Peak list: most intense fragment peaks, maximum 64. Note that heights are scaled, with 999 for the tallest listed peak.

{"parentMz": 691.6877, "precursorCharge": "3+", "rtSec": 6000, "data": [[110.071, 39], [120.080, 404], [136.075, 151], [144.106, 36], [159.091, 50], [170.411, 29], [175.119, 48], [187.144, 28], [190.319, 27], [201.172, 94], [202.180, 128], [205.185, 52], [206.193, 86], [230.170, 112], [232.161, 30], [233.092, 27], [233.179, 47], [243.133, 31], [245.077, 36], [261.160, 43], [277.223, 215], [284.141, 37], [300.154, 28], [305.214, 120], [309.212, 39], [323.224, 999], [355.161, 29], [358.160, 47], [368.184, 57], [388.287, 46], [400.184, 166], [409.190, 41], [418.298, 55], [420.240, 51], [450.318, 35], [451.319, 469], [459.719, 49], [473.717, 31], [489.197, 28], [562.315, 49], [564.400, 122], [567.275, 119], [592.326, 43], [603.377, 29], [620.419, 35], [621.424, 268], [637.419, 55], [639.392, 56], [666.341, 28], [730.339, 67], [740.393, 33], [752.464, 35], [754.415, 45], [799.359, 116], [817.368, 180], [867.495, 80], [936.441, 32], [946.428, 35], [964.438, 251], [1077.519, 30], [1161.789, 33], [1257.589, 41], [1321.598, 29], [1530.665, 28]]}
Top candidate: [TMTpro]-DM[Oxidation]YSFLEDMGLK[TMTpro] - 0.99
Chemical formula: C80[13C]14H147N15[15N]4O28S2
Calculated mass: 2072.0455 Da
Mass error: -2.1 ppm
Bonds covered: 11 of 11
Protein's organism: Homo sapiens
Measured neutral mass: 2072.041 Da
Order not shown by the fragments: none
Explained peaks:
m/z 451.319: y1
m/z 564.400: y2
m/z 621.424: y3
m/z 752.464: y4
m/z 867.495: y5
m/z 420.240: b1
m/z 567.275: b2
m/z 730.339: b3
m/z 817.368: b4
m/z 964.438: b5
m/z 1077.519: b6
m/z 1321.598: b8
m/z 666.341: b3-64
m/z 799.359: b4-18
m/z 946.428: b5-18
m/z 1257.589: b8-64
m/z 936.441: a5
m/z 243.133: internal LE
m/z 245.077: internal ED
m/z 261.160: internal FL
m/z 358.160: internal LED
m/z 489.197: internal LEDM
m/z 120.080: immonium F
m/z 136.075: immonium Y
m/z 305.214: tag ion

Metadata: This sample is of Homo sapiens origin. The sample was digested using trypsin. Spectra were acquired by HCD fragmentation; the instrument was Orbitrap Exploris 480.